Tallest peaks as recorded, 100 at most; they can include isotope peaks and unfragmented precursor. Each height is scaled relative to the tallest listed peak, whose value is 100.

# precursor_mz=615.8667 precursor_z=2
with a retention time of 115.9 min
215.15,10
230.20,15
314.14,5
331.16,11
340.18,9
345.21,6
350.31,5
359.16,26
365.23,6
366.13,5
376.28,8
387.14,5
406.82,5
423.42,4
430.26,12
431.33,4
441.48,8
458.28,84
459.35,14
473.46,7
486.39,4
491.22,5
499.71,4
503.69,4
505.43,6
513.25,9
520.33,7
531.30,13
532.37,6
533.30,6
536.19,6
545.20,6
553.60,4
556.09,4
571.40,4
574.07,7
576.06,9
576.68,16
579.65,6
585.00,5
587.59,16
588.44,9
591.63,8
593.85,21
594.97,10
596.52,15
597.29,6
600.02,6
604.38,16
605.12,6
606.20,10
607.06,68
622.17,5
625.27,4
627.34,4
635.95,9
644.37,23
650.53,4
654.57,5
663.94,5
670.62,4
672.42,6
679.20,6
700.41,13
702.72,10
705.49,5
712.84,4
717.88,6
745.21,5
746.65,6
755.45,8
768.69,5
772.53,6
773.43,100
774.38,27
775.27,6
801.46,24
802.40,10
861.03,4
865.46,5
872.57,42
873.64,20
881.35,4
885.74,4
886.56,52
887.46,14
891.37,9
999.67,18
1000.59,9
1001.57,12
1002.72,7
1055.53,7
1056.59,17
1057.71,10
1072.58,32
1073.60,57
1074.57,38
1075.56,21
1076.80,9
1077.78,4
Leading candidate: (tmt)-EATLELLGR
Conf.: firm, 99%
Mods: a TMT 6/10/11-plex tag on the N-terminus | Elemental formula: C51[13C]4H96N13[15N]O17 | Monoisotopic mass: 1229.7182 Da | Bond coverage: 8 of 8 | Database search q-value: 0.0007 | From protein: Tumor necrosis factor receptor superfamily member 1A (TNFRSF1A, P19438) | Position in protein: 415-423 | Precursor neutral mass: 1229.719 Da | Order not shown by the fragments: none
Peak assignments: b5 = 773.43, y4 = 458.28, parent-H2O^2 = 607.06, b6 = 886.56, y8 = 872.57, b5+i = 774.38, b1 = 359.16, y7 = 801.46, b4 = 644.37, y8+i = 873.64, b7 = 999.67, b8 = 1056.59, y4+i = 459.35, b6+i = 887.46, y6 = 700.41, b3 = 531.30, b2 = 430.26, a1 = 331.16, y2-NH3 = 215.15, y7+i = 802.40, b8+i = 1057.71, b7+i = 1000.59, b3-H2O = 513.25, b5-H2O = 755.45, y3 = 345.21, b2+i = 431.33

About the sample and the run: The specimen is from Homo sapiens. Proteins were proteolysed with trypsin. Instrument and fragmentation method: Orbitrap Fusion, CID. MS2 resolution: low (0.5 m/z tolerance).